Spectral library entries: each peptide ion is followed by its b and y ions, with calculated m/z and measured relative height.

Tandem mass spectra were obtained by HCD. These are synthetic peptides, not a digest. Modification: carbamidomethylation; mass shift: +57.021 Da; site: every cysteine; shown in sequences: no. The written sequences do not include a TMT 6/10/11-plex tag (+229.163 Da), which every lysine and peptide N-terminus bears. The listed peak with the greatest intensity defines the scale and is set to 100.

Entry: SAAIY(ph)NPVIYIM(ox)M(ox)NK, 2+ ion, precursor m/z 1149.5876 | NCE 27
[317.202, 29] "b1"
[376.276, 38] "y1"
[388.239, 60] "b2"
[459.276, 71] "b3"
[490.319, 16] "y2"
[572.361, 84] "b4"
[637.354, 13] "y3"
[784.389, 32] "y4"
[815.390, 52] "b5"
[897.474, 23] "y5"
[929.433, 100] "b6"
[1026.486, 7] "b7"
[1060.537, 69] "y6"
[1125.554, 53] "b8"
[1173.621, 26] "y7"
[1238.638, 66] "b9"
[1369.742, 32] "y9"
[1401.702, 21] "b10"
[1483.785, 14] "y10"
[1514.786, 12] "b11"
[1726.815, 9] "y11"

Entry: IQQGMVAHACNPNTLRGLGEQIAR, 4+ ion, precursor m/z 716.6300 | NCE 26
[175.119, 14] "y1"
[547.803, 29] "b8 2+"
[583.321, 29] "b9 2+"
[636.327, 71] "y17 3+"
[656.393, 43] "b4"
[660.006, 29] "y18 3+"
[693.358, 14] "b17 3+"
[720.358, 14] "b11 2+"
[769.924, 14] "y14 2+"
[787.433, 43] "b5"
[849.939, 71] "y15 2+"
[885.457, 100] "y16 2+"
[953.987, 57] "y17 2+"
[957.539, 43] "b7"
[989.505, 29] "y18 2+"

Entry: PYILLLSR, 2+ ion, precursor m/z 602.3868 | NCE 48
[175.119, 88] "y1"
[262.151, 20] "y2"
[301.205, 10] "y5 2+"
[327.223, 4] "b1"
[375.235, 12] "y3"
[488.319, 14] "y4"
[490.286, 80] "b2"
[601.403, 14] "y5"
[603.370, 100] "b3"
[714.487, 7] "y6"
[716.454, 62] "b4"
[829.539, 12] "b5"
[877.551, 6] "y7"

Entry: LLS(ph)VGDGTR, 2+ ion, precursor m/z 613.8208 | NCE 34
[175.119, 27] "y1"
[276.167, 1] "y2"
[333.188, 100] "y3"
[343.254, 29] "b1"
[456.338, 12] "b2"
[505.237, 7] "y5"
[604.305, 14] "y6"
[894.453, 3] "b6"

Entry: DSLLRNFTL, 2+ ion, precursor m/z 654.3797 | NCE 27
[233.150, 28] "y2"
[345.197, 89] "b1"
[407.753, 42] "b5 2+"
[432.229, 10] "b2"
[464.774, 28] "b6 2+"
[538.309, 44] "b7 2+"
[545.313, 21] "b3"
[588.832, 100] "b8 2+"
[650.362, 15] "y5"
[658.397, 24] "b4"
[763.446, 11] "y6"
[876.530, 8] "y7"
[963.562, 45] "y8"

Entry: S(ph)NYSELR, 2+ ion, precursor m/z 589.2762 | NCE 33
[175.119, 64] "y1"
[288.203, 100] "y2"
[397.169, 11] "b1"
[417.246, 4] "y3"
[504.278, 8] "y4"
[667.341, 4] "y5"
[674.275, 8] "b3"
[781.384, 10] "y6"
[890.349, 13] "b5"
[1003.434, 6] "b6"

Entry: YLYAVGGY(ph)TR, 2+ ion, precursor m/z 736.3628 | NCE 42
[175.119, 53] "y1"
[276.167, 10] "y2"
[393.234, 100] "b1"
[506.318, 59] "b2"
[519.196, 3] "y3"
[576.218, 5] "y4"
[633.239, 29] "y5"
[669.381, 46] "b3"
[732.308, 17] "y6"
[740.418, 48] "b4"
[803.345, 20] "y7"
[839.486, 12] "b5"
[896.508, 7] "b6"
[953.529, 8] "b7"
[966.408, 16] "y8"
[1079.492, 14] "y9"

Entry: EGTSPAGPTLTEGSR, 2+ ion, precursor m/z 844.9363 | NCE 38
[175.119, 50] "y1"
[262.151, 6] "y2"
[319.172, 100] "y3"
[359.213, 87] "b1"
[416.234, 40] "b2"
[448.215, 14] "y4"
[459.238, 1] "y9 2+"
[517.282, 69] "b3"
[543.283, 5] "y11 2+"
[549.263, 16] "y5"
[604.314, 96] "b4"
[662.347, 10] "y6"
[701.367, 3] "b5"
[763.394, 4] "y7"
[772.404, 54] "b6"
[829.425, 62] "b7"
[860.447, 21] "y8"
[917.469, 30] "y9"
[926.478, 2] "b8"
[988.506, 13] "y10"
[1027.526, 19] "b9"
[1085.559, 68] "y11"
[1140.610, 8] "b10"
[1172.591, 25] "y12"
[1241.657, 3] "b11"
[1273.638, 9] "y13"
[1330.660, 34] "y14"
[1370.700, 5] "b12"
[1514.754, 8] "b14"

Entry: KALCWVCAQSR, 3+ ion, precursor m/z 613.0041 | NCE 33
[175.119, 81] "y1"
[294.218, 30] "b1 2+"
[329.736, 61] "b2 2+"
[386.278, 70] "b3 2+"
[390.210, 12] "y3"
[461.247, 15] "y4"
[466.294, 100] "b4 2+"
[559.333, 84] "b5 2+"
[587.428, 10] "b1"
[608.867, 76] "b6 2+"
[621.277, 66] "y5"
[688.883, 43] "b7 2+"
[720.346, 49] "y6"
[724.401, 28] "b8 2+"
[788.431, 16] "b9 2+"
[831.947, 14] "b10 2+"
[906.425, 41] "y7"
[1179.540, 9] "y9"
[1250.577, 20] "y10"

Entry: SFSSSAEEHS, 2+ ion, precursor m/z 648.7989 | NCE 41
[243.109, 65] "y2"
[317.202, 25] "b1"
[372.151, 7] "y3"
[464.271, 24] "b2"
[551.303, 26] "b3"
[638.335, 34] "b4"
[725.367, 66] "b5"
[796.404, 66] "b6"
[925.446, 100] "b7"
[1054.489, 43] "b8"

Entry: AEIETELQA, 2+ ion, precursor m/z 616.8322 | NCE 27
[218.114, 26] "y2"
[331.198, 7] "y3"
[430.250, 2] "b2"
[543.334, 6] "b3"
[672.377, 20] "b4"
[773.424, 15] "b5"
[902.467, 100] "b6"
[1015.551, 46] "b7"